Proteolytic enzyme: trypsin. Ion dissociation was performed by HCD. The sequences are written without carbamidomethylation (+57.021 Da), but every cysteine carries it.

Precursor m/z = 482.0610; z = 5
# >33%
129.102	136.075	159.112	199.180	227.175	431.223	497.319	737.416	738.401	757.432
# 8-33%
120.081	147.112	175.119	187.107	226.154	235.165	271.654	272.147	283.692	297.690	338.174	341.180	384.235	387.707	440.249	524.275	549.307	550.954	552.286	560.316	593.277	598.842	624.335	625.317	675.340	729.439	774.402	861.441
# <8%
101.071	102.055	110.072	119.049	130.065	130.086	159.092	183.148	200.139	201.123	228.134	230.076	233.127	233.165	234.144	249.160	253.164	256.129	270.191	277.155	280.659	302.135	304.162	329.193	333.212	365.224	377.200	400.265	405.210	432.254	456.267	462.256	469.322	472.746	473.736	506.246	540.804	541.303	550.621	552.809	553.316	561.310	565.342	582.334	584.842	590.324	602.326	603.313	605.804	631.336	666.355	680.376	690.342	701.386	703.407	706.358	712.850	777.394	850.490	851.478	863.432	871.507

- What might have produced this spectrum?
  #1 IRNLPYPKDVYSVSVDQKER (99%)

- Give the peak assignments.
  immonium Q	101.071
immonium E	102.055
immonium Y	136.075
y1	175.119
b4^2	249.160
b2-NH3	253.164
b2	270.191
y4-H2O^2	271.654
y4-NH3^2	272.147
y4^2	280.659
b5^2	297.690
internal-SVD	302.135
y2	304.162
y5^2	338.174
internal-PKD	341.180
b3	384.235
y6^2	387.707
y7^2	431.223
y3	432.254
internal-PKDV	440.249
a4	469.322
b4	497.319
y9^2	524.275
b9^2	549.307
y14^3	550.621
y14^3 iso1	550.954
y4	560.316
b10-NH3^2	590.324
b10^2	598.842
p^4	602.326
internal-PKDVY	603.313
y10^2	605.804
y5	675.340
b11^2	680.376
internal-PKDVYS	690.342
y12^2	712.850
a6	729.439
b6	757.432
y6	774.402
y7	861.441